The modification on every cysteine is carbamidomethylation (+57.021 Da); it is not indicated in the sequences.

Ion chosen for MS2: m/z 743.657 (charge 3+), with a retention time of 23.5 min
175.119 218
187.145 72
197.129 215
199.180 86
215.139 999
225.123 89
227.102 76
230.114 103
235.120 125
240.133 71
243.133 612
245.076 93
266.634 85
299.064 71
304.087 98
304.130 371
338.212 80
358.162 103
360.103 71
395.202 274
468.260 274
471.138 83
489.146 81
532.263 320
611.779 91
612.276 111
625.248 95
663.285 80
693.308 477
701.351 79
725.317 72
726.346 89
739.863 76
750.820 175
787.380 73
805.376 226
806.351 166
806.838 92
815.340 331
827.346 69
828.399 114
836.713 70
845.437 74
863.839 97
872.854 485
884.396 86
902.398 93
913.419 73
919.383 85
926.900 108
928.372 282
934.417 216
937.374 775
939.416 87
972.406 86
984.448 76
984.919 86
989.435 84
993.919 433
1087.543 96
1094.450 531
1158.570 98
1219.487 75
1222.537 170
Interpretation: ELIEDEDYKCECLHGYR (99%)
Monoisotopic mass: 2227.9514 Da | Intensity explained: 66% | Bonds covered: 13 of 16 | Measured neutral mass: 2227.949 Da | Stretches of unproven order: E1-L2, C12-L13, G15-Y16
Peaks accounted for: 175.119 -> y1, 215.139 -> a2, 225.123 -> b2-H2O, 243.133 -> b2, 245.076 -> int ED, 266.634 -> y4²⁺, 358.162 -> int IED, 360.103 -> int DED, 395.202 -> y3, 489.146 -> int EDED, 532.263 -> y4, 611.779 -> y9²⁺, 612.276 -> y9²⁺ isotope, 625.248 -> y14³⁺, 693.308 -> y10²⁺, 750.820 -> y11²⁺, 805.376 -> y6, 815.340 -> y12²⁺, 863.839 -> y13-H2O²⁺, 872.854 -> y13²⁺, 928.372 -> y14-H2O²⁺, 934.417 -> y7, 937.374 -> y14²⁺, 984.919 -> y15-H2O²⁺, 993.919 -> y15²⁺, 1094.450 -> y8, 1222.537 -> y9

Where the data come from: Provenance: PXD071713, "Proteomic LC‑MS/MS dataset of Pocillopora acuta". Source species: Pocillopora acuta. Recorded for this sample: material: whole larvae (pool of 10); time: stage 4 settler. Digestion protease: trypsin. The spectra come from Q Exactive HF, and fragmentation was by HCD.